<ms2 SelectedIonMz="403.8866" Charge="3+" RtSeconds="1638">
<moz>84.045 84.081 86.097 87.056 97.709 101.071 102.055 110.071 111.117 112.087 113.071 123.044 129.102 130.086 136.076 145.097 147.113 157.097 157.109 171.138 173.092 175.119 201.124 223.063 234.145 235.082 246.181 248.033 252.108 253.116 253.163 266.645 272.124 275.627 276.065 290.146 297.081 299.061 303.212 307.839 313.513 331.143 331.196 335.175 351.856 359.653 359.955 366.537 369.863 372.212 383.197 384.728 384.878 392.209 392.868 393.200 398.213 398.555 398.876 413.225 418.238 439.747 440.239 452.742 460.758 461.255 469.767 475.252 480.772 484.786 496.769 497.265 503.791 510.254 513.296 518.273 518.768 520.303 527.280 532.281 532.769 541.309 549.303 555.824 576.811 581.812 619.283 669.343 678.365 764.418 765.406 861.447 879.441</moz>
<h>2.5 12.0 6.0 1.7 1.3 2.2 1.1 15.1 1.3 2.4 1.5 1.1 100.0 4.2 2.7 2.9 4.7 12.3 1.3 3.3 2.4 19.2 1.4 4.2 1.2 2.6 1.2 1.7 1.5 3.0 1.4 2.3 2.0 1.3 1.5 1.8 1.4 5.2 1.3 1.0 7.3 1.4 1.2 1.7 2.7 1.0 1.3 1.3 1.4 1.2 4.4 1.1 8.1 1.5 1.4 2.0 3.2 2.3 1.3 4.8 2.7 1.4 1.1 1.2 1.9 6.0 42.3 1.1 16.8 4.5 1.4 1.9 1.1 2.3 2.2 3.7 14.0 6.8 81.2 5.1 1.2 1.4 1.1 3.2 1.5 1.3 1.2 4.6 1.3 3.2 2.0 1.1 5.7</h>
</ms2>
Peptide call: GVDIRHNKDR [99%]
Error: +0.5 ppm; Share of listed intensity explained: 72%; Neutral mass: 1208.638 Da; Residues the ladder does not order: none
Peak identities: 129.102 a2, 527.280 y8^2+, 469.767 y7^2+, 175.119 y1, 110.071 immonium H, 518.768 y8-NH3^2+, 157.097 b2, 84.081 immonium K-NH3, 384.878 y9^3+, 313.513 y7^3+, 86.097 immonium L/I, 461.255 y7-NH3^2+, 532.281 y4, 413.225 y6^2+, 669.343 y5, 518.273 b9^2+, 398.213 prec-NH3^3+, 351.856 y8^3+, 418.238 y3, 112.087 immonium R-NH3, 266.645 y4^2+, 272.124 b3, 460.758 b8^2+, 290.146 y2, 335.175 y5^2+, 87.056 immonium N, 576.811 y9^2+, 252.108 internal HN, 541.309 b5, 678.365 b6, 157.109 y1-H2O

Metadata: Organisms in this study: Homo sapiens and Mus musculus. Protease used: trypsin. Measurements were performed with Q Exactive as the instrument.